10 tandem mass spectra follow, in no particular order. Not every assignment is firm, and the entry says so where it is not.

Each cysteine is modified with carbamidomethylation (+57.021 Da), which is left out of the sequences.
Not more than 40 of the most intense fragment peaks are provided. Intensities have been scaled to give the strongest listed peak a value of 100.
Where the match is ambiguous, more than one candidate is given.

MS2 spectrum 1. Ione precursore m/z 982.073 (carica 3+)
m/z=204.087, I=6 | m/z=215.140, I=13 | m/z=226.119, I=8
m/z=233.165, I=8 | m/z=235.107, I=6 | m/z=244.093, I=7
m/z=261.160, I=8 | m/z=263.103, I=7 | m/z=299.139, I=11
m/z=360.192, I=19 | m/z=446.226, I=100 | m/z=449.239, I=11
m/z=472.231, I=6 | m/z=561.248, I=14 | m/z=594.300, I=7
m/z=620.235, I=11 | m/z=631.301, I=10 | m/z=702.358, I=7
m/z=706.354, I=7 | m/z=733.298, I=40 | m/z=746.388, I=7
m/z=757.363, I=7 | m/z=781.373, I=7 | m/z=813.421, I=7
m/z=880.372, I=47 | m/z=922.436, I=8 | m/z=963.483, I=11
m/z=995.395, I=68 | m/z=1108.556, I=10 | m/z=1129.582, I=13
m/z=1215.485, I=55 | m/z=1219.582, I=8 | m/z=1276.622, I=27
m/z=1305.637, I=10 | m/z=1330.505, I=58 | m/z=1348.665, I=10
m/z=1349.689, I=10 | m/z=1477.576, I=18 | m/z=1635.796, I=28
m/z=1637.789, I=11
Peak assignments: nothing assigned
Peptide: unassigned
Measured neutral mass: 2943.197 Da

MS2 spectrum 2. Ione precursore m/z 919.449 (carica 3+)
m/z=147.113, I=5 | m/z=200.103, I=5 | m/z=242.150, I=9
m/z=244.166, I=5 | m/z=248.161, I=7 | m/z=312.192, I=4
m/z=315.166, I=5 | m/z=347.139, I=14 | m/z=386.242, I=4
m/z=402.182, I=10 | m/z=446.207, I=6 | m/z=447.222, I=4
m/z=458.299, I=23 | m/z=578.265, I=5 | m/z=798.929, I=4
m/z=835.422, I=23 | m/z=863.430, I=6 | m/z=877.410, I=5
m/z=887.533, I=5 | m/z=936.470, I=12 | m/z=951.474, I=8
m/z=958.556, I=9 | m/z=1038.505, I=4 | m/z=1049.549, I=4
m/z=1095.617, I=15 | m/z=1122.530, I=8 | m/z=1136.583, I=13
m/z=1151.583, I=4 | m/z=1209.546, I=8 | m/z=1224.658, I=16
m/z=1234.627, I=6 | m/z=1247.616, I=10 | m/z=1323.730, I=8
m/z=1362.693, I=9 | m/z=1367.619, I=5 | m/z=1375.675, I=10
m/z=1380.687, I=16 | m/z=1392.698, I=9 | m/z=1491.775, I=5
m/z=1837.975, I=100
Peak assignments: nothing assigned
Peptide: unknown
Measured neutral mass: 2755.325 Da

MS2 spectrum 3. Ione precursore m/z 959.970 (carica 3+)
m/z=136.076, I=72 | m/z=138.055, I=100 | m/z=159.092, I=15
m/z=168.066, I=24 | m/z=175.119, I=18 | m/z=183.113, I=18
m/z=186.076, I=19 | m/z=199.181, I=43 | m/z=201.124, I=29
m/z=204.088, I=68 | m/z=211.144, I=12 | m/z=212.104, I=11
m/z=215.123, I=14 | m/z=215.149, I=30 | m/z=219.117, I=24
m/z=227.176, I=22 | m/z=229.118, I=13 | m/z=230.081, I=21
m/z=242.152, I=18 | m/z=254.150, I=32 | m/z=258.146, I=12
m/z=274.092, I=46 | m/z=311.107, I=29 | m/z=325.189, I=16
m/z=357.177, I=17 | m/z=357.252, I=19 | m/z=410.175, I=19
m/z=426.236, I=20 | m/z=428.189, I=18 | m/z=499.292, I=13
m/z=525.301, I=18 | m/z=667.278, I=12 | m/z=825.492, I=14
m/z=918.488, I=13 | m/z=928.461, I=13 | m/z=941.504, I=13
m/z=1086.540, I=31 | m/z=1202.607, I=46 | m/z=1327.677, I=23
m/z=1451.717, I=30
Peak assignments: nothing assigned
Peptide: unassigned
Measured neutral mass: 2876.888 Da

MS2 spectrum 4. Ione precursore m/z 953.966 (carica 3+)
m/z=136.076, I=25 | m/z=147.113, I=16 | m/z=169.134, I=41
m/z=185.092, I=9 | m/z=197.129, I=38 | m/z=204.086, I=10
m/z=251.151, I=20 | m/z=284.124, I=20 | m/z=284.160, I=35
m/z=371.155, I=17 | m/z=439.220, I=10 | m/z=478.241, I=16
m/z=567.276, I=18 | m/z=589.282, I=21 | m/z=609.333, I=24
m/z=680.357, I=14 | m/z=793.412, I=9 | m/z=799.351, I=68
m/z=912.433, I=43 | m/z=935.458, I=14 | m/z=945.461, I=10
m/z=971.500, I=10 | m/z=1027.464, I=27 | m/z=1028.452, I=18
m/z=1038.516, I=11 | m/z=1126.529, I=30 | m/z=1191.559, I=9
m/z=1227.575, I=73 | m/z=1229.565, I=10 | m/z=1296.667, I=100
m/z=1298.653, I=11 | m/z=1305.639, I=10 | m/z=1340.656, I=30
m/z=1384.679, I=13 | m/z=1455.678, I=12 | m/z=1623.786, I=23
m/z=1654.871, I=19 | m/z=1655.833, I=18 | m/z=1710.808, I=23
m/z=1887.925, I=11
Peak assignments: nothing assigned
Peptide: no confident match
Measured neutral mass: 2858.876 Da

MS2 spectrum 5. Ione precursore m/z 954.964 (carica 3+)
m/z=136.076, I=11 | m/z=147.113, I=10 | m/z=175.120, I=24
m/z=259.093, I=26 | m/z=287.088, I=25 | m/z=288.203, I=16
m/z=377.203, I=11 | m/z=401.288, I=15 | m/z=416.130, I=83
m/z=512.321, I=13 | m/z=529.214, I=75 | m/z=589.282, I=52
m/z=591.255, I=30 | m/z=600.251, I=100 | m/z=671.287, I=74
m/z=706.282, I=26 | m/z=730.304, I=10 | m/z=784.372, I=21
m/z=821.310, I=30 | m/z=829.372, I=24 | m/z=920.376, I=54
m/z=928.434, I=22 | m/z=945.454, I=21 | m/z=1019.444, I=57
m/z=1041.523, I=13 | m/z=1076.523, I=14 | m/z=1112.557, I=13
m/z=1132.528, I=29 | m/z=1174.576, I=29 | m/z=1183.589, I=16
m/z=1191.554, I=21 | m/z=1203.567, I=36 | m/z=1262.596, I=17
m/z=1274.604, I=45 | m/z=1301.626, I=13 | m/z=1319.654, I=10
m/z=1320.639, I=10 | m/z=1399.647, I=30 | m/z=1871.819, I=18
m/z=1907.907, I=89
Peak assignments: nothing assigned
Peptide: unknown
Measured neutral mass: 2861.870 Da

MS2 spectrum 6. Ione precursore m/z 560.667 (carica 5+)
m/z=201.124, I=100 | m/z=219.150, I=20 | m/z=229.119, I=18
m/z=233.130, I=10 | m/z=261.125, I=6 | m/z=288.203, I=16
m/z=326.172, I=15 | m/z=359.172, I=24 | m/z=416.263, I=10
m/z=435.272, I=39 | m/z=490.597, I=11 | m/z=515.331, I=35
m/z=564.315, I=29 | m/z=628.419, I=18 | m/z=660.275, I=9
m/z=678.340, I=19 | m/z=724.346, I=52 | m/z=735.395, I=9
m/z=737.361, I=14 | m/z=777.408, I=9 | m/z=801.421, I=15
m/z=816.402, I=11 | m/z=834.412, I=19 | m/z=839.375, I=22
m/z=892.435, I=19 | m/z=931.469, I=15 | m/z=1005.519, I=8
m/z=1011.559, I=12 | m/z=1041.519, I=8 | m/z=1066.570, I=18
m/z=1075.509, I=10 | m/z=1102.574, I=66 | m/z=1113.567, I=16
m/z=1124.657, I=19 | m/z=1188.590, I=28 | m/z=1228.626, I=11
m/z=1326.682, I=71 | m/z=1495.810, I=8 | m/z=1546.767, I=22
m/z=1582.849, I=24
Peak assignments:
ion	m/z
y2	288.20
y3	435.27
y4	564.32
y5	724.35
y6	839.38
b2	229.12
b8	892.44
a2	201.12
int(PFN)	359.17
int(PFNWD)	660.28
Peptide: DIFSQTTVHHHIPFNWDCEFIR
How sure: 0.90
Measured neutral mass: 2798.299 Da

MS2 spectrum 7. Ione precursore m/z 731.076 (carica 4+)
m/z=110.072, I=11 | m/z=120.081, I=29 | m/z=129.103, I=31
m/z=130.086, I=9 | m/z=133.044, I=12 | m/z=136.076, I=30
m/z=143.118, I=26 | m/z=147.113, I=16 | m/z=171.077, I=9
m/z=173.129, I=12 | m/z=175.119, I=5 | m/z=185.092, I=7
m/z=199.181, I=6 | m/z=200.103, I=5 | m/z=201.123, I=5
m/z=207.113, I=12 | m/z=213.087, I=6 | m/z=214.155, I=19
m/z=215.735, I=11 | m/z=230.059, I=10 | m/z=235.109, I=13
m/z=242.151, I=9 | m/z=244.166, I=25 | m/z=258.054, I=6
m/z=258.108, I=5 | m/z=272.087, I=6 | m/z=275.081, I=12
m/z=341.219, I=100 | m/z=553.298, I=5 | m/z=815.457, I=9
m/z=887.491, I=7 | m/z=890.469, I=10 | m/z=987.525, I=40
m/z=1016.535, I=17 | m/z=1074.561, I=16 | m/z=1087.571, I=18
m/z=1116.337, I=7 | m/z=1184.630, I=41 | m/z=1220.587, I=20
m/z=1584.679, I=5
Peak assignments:
ion	m/z
y1	147.11
y2	244.17
y3	341.22
y5	553.30
b2	275.08
y1-H2O	129.10
y1-NH3	130.09
b2-NH3	258.05
a1	133.04
imm. H	110.07
imm. F	120.08
Peptide: CNSGFSLSGSPNLHCSDDGTFKPDPPK
How sure: 0.60
Could also be: another sequence or form (prob. 0.40)
Measured neutral mass: 2920.275 Da

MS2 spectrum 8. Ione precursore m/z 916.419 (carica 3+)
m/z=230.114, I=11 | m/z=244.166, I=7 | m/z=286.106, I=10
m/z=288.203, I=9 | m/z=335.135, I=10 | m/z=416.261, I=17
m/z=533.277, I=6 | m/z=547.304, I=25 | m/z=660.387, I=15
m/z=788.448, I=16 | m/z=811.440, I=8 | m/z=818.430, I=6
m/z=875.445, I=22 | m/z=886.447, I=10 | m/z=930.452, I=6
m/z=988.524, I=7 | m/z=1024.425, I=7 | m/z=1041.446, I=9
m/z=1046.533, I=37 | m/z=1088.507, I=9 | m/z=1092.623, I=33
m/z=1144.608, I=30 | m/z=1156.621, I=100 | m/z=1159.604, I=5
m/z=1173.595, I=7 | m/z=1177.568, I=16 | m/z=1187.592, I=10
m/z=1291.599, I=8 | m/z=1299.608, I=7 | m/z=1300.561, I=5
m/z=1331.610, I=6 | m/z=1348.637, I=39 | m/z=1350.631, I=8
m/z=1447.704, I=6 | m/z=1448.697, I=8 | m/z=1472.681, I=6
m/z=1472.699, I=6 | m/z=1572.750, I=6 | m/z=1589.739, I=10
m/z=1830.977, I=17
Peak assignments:
ion	m/z
y2	288.20
y3	416.26
y4	547.30
y5	660.39
y6	788.45
y8	1046.53
y9	1177.57
y11	1348.64
y12	1447.70
b3	335.14
b9	1041.45
y11-NH3	1331.61
b9-NH3	1024.43
y12 isotope	1448.70
Peptide: YGNMLNGYQMQVGNMEEQLMQLR
How sure: 0.99
Measured neutral mass: 2746.235 Da

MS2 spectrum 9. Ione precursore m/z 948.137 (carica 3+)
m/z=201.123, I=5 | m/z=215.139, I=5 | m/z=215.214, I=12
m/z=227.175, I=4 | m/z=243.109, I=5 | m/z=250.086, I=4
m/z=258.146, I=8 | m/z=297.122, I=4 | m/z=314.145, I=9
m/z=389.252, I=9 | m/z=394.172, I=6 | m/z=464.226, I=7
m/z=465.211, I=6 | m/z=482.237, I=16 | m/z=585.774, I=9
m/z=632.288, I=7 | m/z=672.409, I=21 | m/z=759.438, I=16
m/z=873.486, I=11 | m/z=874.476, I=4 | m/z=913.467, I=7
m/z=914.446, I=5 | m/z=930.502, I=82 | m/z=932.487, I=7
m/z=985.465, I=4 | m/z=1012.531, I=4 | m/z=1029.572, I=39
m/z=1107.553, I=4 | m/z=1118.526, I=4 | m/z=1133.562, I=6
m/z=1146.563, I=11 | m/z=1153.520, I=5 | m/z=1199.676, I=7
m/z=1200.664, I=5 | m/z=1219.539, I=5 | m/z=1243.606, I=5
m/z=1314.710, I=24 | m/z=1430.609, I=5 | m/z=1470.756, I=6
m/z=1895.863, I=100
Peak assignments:
ion	m/z
y3	389.25
y6	672.41
y7	759.44
y8	873.49
y9	930.50
y10	1029.57
y12	1199.68
y13	1314.71
b2	243.11
b3	314.15
b5	482.24
b10	985.47
b3-NH3	297.12
b4-NH3	394.17
b5-H2O	464.23
b5-NH3	465.21
b12-NH3	1153.52
int(VT)	201.12
int(TI)	215.14
int(PGMFAQ)	632.29
Peptide: QNAPAPGMFAQGMAGVDGLVGNSPSVTIR
How sure: 0.90
Measured neutral mass: 2841.389 Da

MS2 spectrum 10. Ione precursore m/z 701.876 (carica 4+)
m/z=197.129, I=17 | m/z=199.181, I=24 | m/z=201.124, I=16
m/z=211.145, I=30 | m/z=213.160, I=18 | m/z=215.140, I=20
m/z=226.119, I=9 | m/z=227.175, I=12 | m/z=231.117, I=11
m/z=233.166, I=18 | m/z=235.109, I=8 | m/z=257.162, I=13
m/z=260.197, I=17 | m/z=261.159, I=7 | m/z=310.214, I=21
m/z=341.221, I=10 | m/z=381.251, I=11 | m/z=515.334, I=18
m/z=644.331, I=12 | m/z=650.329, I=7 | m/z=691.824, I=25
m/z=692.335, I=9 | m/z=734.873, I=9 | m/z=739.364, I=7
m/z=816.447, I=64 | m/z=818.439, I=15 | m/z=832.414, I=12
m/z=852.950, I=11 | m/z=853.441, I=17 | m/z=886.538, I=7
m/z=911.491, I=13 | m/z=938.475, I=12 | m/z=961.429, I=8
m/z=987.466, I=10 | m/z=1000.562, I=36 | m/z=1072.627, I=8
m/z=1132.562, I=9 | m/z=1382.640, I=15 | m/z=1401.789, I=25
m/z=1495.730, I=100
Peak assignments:
ion	m/z
y2	260.20
y7	816.45
y9	1000.56
b2	227.18
b12	1382.64
b12++	691.82
b13	1495.73
b15++	853.44
b13-H2O++	739.36
a2	199.18
int(LS)	201.12
int(IP)	211.15
int(LV)	213.16
int(PLV)	310.21
int(GIPL)	381.25
Peptide: LLSQLQHCEDTGIPLVAILGEQELK
How sure: 0.90
Measured neutral mass: 2803.475 Da

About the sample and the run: Material from Danio rerio was analysed. Peptides were produced with trypsin as the protease. Data were collected on Q Exactive HF. The peak lists were processed by MaxQuant, which moves fragments of known charge to their 1+ m/z.